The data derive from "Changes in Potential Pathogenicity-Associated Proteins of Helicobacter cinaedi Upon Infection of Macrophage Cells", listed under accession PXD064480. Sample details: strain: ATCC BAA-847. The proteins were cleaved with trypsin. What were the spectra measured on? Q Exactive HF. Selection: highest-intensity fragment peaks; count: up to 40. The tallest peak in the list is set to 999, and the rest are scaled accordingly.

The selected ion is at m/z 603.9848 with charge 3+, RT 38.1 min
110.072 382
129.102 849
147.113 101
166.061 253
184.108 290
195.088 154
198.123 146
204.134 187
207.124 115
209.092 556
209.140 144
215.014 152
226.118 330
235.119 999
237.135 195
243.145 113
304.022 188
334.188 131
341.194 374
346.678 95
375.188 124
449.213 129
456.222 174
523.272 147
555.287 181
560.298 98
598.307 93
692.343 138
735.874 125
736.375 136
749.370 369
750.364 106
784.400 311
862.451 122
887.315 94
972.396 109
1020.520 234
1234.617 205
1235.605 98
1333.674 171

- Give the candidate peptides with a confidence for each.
  NKPHVN(deam)VGTIGHVDHGK (firm, 99%)

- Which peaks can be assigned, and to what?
  Imm-H 110.072
y1-H2O+ 129.102
y1+ 147.113
int GH 195.088
y2+ 204.134
int PH-CO 207.124
int HV-CO 209.140
b2-NH3+ 226.118
int PH 235.119
int HV 237.135
b2+ 243.145
int PHV 334.188
y3+ 341.194
y6++ 346.678
y7++ 375.188
int PHVN(deam) 449.213
y4+ 456.222
y15+++ 523.272
y5+ 555.287
y11++ 560.298
precursor-NH3+++ 598.307
y6+ 692.343
y14++ 735.874
y14++ isotope 736.375
y7+ 749.370
y15++ 784.400
y8+ 862.451
y10+ 1020.520
y12+ 1234.617
y13+ 1333.674